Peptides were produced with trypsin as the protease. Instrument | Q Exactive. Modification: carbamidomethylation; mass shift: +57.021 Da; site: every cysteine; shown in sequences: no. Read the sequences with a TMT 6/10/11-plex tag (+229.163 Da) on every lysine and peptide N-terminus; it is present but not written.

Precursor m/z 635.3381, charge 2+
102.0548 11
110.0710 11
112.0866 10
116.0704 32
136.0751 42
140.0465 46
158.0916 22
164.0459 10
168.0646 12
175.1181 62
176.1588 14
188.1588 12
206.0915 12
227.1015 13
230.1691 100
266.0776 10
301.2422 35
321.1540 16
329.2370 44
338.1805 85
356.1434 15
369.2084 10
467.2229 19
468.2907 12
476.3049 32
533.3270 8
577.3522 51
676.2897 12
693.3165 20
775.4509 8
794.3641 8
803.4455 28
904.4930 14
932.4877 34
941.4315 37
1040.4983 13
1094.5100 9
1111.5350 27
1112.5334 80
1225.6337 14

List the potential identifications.
VFTPEEYR
Probability correct: 99%

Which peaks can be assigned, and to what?
102.0548 imm E
112.0866 imm R-NH3
136.0751 imm Y
158.0916 y1-NH3
175.1181 y1
227.1015 internal PE
230.1691 intact tag
301.2422 a1
321.1540 y2-NH3
329.2370 b1
338.1805 y2
356.1434 internal PEE
467.2229 y3
476.3049 b2
577.3522 b3
676.2897 y5-NH3
693.3165 y5
775.4509 a5
794.3641 y6
803.4455 b5
904.4930 a6
932.4877 b6
941.4315 y7

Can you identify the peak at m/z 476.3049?
m/z 476.3049 is identified as b2, representing the first 2 residues (VF), charge 1+.

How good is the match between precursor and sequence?
Computed m/z 635.3375, giving +1.0 ppm error.